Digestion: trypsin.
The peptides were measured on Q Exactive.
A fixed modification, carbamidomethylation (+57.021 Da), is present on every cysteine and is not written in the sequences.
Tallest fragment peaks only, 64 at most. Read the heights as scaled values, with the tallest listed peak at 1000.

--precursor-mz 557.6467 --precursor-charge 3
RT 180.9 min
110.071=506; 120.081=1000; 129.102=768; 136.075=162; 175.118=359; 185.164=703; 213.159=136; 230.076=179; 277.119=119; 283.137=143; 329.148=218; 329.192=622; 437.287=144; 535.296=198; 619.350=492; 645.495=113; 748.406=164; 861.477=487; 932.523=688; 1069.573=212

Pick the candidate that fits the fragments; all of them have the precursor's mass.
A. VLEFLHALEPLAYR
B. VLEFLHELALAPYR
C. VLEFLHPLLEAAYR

Which one? A, VLEFLHALEPLAYR. Looking at matched b and y ions, we get 8 for A, 6 for B and 5 for C.

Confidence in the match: confident, 99%
Ions assigned:
y1	175.118
y5	619.350
y6	748.406
y7	861.477
y8	932.523
y9	1069.573
y9(2+)	535.296
b2	213.159
a2	185.164
int EF	277.119
H immonium	110.071
F immonium	120.081
Y immonium	136.075